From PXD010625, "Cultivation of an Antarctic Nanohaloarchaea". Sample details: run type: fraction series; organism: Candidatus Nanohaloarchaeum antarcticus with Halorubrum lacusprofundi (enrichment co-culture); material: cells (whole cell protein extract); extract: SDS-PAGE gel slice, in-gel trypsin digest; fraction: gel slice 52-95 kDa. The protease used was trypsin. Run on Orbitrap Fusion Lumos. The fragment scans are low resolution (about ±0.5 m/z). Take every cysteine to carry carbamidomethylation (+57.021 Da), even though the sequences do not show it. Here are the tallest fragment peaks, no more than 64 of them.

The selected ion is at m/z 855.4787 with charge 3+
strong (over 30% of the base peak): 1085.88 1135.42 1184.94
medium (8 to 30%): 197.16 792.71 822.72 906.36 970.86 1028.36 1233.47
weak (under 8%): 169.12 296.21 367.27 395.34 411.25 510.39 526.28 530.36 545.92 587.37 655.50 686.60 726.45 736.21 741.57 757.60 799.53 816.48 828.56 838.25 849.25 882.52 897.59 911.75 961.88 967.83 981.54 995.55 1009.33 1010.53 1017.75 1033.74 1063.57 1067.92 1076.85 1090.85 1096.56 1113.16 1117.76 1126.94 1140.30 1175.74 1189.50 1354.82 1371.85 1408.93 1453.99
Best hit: VPVVDDENLLVGLVTMQGILQRR
Confidence: 99%
PTMs: none; Theoretical neutral mass: 2563.4156 Da; Precursor mass error: -0.5 ppm; Share of listed intensity explained: 82%; Observed mass: 2563.414 Da; Order taken from the database: L10-V11, G12-R23
Peak identities:
- y12++, 686.60
- y14++ +LV, 792.71
- y15++ +L, 849.25
- y16++ +N, 906.36
- y17++ +E, 970.86
- y18++ +D, 1028.36
- y19++ +D, 1085.88
- y20++ +V, 1135.42
- y21++ +V, 1184.94
- y22++ +P, 1233.47
- y22+++, 822.72
- b2 +VP, 197.16
- b3 +V, 296.21
- y12-NH3, 1354.82
- a2, 169.12